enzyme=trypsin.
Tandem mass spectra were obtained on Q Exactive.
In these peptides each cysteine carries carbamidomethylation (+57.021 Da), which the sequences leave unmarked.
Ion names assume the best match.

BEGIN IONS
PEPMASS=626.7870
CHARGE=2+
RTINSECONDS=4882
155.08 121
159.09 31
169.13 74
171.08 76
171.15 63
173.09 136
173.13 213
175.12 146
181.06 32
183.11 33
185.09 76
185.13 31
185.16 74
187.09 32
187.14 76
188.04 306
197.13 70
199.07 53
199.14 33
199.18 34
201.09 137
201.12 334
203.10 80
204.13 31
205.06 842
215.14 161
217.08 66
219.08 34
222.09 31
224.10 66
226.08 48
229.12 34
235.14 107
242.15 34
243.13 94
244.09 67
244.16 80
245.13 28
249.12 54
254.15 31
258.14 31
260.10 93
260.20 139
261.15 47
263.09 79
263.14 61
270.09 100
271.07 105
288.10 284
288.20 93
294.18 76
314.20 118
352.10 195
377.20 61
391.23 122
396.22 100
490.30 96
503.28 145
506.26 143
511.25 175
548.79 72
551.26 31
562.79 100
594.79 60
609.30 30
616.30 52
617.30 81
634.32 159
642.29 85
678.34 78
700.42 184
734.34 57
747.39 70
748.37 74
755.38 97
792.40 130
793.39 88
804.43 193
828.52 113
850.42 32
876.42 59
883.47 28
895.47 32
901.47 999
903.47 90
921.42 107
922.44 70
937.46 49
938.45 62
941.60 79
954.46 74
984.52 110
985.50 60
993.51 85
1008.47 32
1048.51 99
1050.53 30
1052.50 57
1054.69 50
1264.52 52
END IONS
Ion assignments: 260.20 (y(2) +LK) | 391.23 (y(3) +M) | 506.26 (y(4) +D) | 634.32 (y(5) +Q) | 747.39 (y(6) +I) | 804.43 (y(7) +G) | 901.47 (y(8) +P) | 1048.51 (y(9) +M[Oxidation]) | 205.06 (b(2) +GM[Oxidation]) | 352.10 (b(3) +M[Oxidation]) | 616.30 (y(5)-H2O) | 883.47 (y(8)-H2O) | 984.52 (y(9)-CH4SO) | 288.10 (b(3)-CH4SO) | 594.79 (prec-CH4SO²⁺) | 396.22 (int(PGIQ)) | 511.25 (int(PGIQD)) | 642.29 (int(PGIQDM))
Proposed peptides:
  GM[Oxidation]M[Oxidation]PGIQDMLK, 90%
Modified residues: oxidation on M2 and oxidation on M3
Theoretical neutral mass: 1251.5662 Da
Precursor error: -5.3 ppm
Intensity explained: 37%
Backbone bonds with an ion: 8 of 10
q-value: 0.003
Measured neutral mass: 1251.559 Da